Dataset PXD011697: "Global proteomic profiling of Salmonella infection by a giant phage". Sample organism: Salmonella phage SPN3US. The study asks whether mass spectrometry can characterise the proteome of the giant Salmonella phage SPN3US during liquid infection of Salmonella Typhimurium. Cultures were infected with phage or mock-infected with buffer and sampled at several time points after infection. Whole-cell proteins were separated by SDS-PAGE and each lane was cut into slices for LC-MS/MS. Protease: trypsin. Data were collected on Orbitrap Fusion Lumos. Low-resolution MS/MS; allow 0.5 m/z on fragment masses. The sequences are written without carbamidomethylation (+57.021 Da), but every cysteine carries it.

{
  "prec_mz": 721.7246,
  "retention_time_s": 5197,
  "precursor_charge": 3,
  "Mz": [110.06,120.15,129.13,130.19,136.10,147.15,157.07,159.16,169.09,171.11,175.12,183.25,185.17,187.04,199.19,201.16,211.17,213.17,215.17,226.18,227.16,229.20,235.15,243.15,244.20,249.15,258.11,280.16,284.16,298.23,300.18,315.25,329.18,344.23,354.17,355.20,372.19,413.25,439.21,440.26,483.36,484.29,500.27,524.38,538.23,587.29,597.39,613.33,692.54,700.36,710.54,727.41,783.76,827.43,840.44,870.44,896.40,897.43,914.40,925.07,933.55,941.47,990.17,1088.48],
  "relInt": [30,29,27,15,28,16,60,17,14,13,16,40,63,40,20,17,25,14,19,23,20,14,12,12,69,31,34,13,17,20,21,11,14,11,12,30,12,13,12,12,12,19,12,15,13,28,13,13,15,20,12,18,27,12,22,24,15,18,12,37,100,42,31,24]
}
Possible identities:
1) SPIGELINNHFAGLISQQPK | 0.99
Elemental formula: C97H155N27O29 | Calculated mass: 2162.1484 Da | Error: +1.6 ppm | Matched intensity: 52% | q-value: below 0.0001 | Precursor neutral mass: 2162.152 Da | Stretches of unproven order: S1-P2, G13-L14
Peak annotations:
147.15,y1 +K
244.20,y2 +P
372.19,y3 +Q
500.27,y4 +Q
587.29,y5 +S
700.36,y6 +I
870.44,y8 +GL
941.47,y9 +A
1088.48,y10 +F
613.33,y11 2+ +H
727.41,y13 2+ +NN
783.76,y14 2+ +I
840.44,y15 2+ +L
933.55,y17 2+ +GE
990.17,y18 2+ +I
185.17,b2 +SP
298.23,b3 +I
355.20,b4 +G
484.29,b5 +E
597.39,b6 +L
538.23,b10 2+
354.17,y3-H2O
280.16,b3-H2O
157.07,a2
110.06,imm(H)
120.15,imm(F)